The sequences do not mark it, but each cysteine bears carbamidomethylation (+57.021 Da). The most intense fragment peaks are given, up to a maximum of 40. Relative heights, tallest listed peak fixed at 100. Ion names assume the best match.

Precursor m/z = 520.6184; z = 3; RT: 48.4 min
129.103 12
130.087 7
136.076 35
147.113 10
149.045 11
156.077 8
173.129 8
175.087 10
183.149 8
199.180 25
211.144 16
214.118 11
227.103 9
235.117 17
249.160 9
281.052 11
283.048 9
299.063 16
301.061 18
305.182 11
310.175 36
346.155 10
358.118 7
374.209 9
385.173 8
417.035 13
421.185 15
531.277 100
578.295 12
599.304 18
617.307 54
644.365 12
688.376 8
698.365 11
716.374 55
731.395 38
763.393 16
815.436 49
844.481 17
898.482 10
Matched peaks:
147.113 y1
305.182 y3
531.277 y5
644.365 y6
731.395 y7
844.481 y8
235.117 b2
421.185 b4
617.307 b6
716.374 b7
129.103 y1-H2O
130.087 y1-NH3
346.155 b3-H2O
698.365 b7-H2O
898.482 b9-H2O
688.376 a7
183.149 int IP-CO
211.144 int IP
227.103 int PE
385.173 int PESA
Sequence: HPEGPVVISIPESAK (confidence 99%)
Monoisotopic mass: 1558.8355 Da
Precursor mass error: -1.4 ppm
Intensity explained: 56%
Backbone bonds with an ion: 9 of 14
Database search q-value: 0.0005
Source protein: DNA, SC111 (AO090701000238, Q2U8Z1)
Protein positions: 9-23
Organism: Aspergillus oryzae
Neutral mass: 1558.833 Da
Peptide ends: one end was not made by the enzyme
Order not shown by the fragments: H1-P2, E3-G4, P5-V6, P11-E12, S13-A14

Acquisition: The study's record names Lathyrus oleraceus and Aspergillus oryzae RIB40. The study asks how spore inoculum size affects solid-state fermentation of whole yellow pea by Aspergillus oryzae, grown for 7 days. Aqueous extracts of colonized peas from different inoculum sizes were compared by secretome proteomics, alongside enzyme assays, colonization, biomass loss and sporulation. Sample details: material: aqueous extract of colonized pea; time: 7 days; medium: whole yellow pea (solid-state fermentation). Proteins were digested with trypsin. Measured on Orbitrap Exploris 480.